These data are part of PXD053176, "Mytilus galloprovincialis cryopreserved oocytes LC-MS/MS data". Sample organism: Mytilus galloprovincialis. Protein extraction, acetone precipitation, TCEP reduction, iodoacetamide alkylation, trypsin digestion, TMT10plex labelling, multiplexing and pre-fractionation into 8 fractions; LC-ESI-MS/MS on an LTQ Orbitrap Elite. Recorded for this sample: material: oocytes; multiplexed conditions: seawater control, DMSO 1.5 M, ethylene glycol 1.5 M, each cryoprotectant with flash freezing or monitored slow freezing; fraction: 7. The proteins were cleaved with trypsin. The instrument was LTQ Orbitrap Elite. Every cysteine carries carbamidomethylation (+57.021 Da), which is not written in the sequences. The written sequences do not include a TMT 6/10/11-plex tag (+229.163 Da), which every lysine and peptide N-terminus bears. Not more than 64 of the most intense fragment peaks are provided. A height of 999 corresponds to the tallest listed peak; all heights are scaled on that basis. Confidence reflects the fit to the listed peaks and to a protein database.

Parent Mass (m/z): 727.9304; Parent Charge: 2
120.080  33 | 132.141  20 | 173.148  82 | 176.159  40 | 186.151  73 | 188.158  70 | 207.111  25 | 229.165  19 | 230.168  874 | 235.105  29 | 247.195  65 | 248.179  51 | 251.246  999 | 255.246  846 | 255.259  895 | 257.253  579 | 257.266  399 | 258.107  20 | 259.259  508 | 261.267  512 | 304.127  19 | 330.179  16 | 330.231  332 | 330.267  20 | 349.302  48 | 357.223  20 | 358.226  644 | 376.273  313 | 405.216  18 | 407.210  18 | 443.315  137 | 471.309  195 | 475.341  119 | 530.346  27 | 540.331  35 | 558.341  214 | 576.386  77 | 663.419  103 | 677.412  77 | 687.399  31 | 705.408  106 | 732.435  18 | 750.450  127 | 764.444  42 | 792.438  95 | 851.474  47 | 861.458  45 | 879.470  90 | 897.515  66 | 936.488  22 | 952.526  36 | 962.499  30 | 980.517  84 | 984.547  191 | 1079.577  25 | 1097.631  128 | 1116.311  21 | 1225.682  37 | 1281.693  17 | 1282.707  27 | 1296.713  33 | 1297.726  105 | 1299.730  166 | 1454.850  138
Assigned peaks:
376.27: y1
475.34: y2
576.39: y3
663.42: y4
750.45: y5
897.52: y6
984.55: y7
1097.63: y8
358.23: b1
471.31: b2
558.34: b3
705.41: b4
792.44: b5
879.47: b6
980.52: b7
1079.58: b8
732.44: y5-H2O
540.33: b3-H2O
687.40: b4-H2O
861.46: b6-H2O
962.50: b7-H2O
330.23: a1
443.32: a2
530.35: a3
677.41: a4
764.44: a5
851.47: a6
952.53: a7
1454.85: precursor
120.08: imm F
230.17: intact tag
Putative peptide: QISFSSTVK
Estimated confidence: high
Elemental formula: C60[13C]8H113N13[15N]2O19
Calculated monoisotopic mass: 1453.8546 Da
Matched intensity: 43%
Source protein: Vitellogenin domain-containing protein (MGAL_10B060088, A0A8B6F476)
Residues: 1245-1253
Protein's organism: Mytilus galloprovincialis
Observed mass: 1453.846 Da
Residues whose order the peaks leave open: none